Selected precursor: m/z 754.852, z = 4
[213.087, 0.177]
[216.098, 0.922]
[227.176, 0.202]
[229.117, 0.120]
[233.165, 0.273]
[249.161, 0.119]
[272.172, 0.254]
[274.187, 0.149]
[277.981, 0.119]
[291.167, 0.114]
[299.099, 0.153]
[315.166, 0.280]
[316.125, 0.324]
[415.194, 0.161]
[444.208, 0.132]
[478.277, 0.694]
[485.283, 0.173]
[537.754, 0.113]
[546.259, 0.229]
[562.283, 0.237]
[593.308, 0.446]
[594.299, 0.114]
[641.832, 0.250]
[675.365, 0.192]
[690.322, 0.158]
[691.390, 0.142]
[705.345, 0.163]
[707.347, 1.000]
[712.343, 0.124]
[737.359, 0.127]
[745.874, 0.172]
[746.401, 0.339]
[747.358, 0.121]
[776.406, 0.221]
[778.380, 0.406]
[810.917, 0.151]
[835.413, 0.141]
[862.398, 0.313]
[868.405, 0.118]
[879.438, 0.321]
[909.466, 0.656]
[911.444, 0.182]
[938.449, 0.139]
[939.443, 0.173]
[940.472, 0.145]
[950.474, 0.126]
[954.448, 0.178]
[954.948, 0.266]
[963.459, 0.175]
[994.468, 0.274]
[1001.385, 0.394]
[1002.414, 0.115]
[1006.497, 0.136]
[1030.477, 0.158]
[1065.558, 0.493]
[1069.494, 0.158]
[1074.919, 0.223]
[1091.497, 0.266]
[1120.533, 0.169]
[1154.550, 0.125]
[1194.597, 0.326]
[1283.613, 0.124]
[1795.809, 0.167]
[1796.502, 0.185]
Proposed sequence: SNNVEM[Oxidation]DWVLKHTGPNSPDTANDGFVR (90%)
Modifications: oxidation on M6 | Theoretical neutral mass: 3015.3781 Da | Explained intensity: 40% | Species: Homo sapiens
Labelled peaks: y2 at 274.19 | b3-NH3 at 299.10 | b3 at 316.13 | b4 at 415.19 | y4 at 478.28 | y10-NH3^2 at 537.75 | y10^2 at 546.26 | y5 at 593.31 | y6-NH3 at 690.32 | y6 at 707.35 | y7 at 778.38 | y8-NH3 at 862.40 | y8 at 879.44 | b17-H2O^2 at 954.45 | b17-NH3^2 at 954.95 | b17^2 at 963.46 | y9 at 994.47 | b19^2 at 1069.49 | y10 at 1091.50 | y21-H2O^2 at 1154.55 | y17-NH3 at 1795.81

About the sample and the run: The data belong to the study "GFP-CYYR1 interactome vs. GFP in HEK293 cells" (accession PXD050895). Material from Homo sapiens was analysed. Digestion protease: trypsin. Data were collected with HCD fragmentation on Q Exactive HF-X.